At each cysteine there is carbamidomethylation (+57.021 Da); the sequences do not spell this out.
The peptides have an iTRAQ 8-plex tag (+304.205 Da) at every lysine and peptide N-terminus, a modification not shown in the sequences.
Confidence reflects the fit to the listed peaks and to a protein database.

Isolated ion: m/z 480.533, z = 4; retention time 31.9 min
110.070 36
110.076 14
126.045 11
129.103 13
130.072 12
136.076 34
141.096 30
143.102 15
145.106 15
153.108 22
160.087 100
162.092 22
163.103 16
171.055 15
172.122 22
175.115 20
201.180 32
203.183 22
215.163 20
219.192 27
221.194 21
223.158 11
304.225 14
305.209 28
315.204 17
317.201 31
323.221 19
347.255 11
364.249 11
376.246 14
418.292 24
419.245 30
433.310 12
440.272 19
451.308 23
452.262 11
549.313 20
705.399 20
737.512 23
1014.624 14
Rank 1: KYNTVGVNIFR [highly likely, 90%]
PTMs: only the fixed ones
Formula: C74[13C]14H143N23[15N]2O22
Monoisotopic mass: 1918.1250 Da
Taxon: Mus musculus
Residues the ladder does not order: Y2-N3, T4-V5, G6-V7, N8-R11
Peak identities:
110.070 36 ?
110.076 14 ?
126.045 11 ?
129.103 13 ?
130.072 12 ?
136.076 34 immonium Y
141.096 30 ?
143.102 15 ?
145.106 15 ?
153.108 22 ?
160.087 100 ?
162.092 22 ?
163.103 16 ?
171.055 15 ?
172.122 22 ?
175.115 20 ?
201.180 32 ?
203.183 22 ?
215.163 20 ?
219.192 27 ?
221.194 21 ?
223.158 11 ?
304.225 14 ?
305.209 28 ?
315.204 17 ?
317.201 31 ?
323.221 19 ?
347.255 11 ?
364.249 11 ?
376.246 14 ?
418.292 24 ?
419.245 30 ?
433.310 12 ?
440.272 19 ?
451.308 23 ?
452.262 11 ?
549.313 20 y4
705.399 20 y6
737.512 23 b1
1014.624 14 b3

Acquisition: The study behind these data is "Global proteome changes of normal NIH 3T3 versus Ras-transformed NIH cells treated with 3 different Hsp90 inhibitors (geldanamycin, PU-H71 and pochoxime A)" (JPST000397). The sample comes from Mus musculus. Sample conditions: material: cultured fibroblast cells; time: 24 h treatment; medium: DMEM with 10% fetal bovine serum; mixed in run: normal NIH-3T3 and Ras-transformed NIH-3T3 cells treated with vehicle (DMSO), geldanamycin, PU-H71 or pochoxime A. Digested with trypsin. Instrument used: TripleTOF 5600.